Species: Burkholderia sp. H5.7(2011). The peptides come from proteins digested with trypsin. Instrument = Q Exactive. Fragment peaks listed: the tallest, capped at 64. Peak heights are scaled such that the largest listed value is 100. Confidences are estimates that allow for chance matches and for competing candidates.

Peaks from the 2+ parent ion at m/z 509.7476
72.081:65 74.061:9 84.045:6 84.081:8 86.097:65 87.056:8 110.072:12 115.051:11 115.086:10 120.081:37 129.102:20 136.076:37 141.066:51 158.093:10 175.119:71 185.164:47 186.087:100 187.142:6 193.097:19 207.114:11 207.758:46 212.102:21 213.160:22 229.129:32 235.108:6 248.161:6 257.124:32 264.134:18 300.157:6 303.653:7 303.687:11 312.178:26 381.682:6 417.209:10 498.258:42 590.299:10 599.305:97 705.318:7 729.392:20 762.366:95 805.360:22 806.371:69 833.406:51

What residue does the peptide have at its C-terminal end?
Arginine [R].

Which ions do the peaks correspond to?
175.119 is y1; 312.178 is y2; 498.258 is y3; 599.305 is y4; 300.157 is y4^2; 762.366 is y5; 833.406 is y6; 417.209 is y6^2; 115.051 is b2; 186.087 is b3; 257.124 is b4; 87.056 is a2; 158.093 is a3; 229.129 is a4; 207.114 is internal AY-CO; 235.108 is internal AY; 74.061 is imm. T; 110.072 is imm. H; 136.076 is imm. Y

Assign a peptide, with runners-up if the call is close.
{"GGAAYTWHR": "almost certain"}